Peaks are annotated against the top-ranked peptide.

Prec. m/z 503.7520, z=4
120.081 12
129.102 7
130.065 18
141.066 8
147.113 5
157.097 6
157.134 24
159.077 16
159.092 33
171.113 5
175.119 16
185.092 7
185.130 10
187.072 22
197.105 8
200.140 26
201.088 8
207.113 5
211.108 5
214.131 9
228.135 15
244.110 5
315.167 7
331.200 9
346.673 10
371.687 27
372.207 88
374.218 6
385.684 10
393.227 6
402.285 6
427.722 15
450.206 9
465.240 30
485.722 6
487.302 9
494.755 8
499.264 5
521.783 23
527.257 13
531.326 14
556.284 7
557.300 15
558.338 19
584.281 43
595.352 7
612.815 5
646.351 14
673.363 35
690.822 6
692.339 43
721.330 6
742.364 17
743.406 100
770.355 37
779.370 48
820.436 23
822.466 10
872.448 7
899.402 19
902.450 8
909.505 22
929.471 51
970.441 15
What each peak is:
m/z 175.12: y1 +R
m/z 402.29: y3 +VK
m/z 531.33: y4 +E
m/z 646.35: y5 +D
m/z 743.41: y6 +P
m/z 372.21: y6²⁺
m/z 872.45: y7 +E
m/z 929.47: y8 +G
m/z 465.24: y8²⁺
m/z 521.78: y9²⁺ +I
m/z 557.30: y10²⁺ +A
m/z 214.13: b2 +GR
m/z 527.26: b5 +PSE
m/z 584.28: b6 +G
m/z 770.36: b7 +W
m/z 385.68: b7²⁺
m/z 899.40: b8 +E
m/z 450.21: b8²⁺
m/z 970.44: b9 +A
m/z 485.72: b9²⁺
m/z 315.17: y5-NH3²⁺
m/z 427.72: y7-H2O²⁺
m/z 612.82: y11-H2O²⁺
m/z 197.11: b2-NH3
m/z 499.26: a5
m/z 556.28: a6
m/z 742.36: a7
m/z 157.10: int. PS-CO
m/z 157.13: int. AI-CO
m/z 159.08: int. EG-CO
m/z 171.11: int. IG
m/z 185.09: int. PS
m/z 185.13: int. AI
m/z 187.07: int. EG
m/z 201.09: int. EA
m/z 244.11: int. GW
m/z 159.09: imm. W
Proposed peptide: GRPSEGWEAIGEPDEVKR (prob. 99%)
Mods: none | Protein match: Transcription elongation factor SPT6 (SPT6, S8ESH5) | Protein's organism: Toxoplasma gondii | Measured neutral mass: 2010.979 Da

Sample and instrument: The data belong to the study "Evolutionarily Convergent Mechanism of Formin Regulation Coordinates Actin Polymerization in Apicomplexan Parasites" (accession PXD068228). Organism of origin: Toxoplasma gondii ME49. Conditions of this sample: strain: ME49; extract: in-gel tryptic digest. Enzyme: trypsin. Source instrument: Orbitrap Eclipse.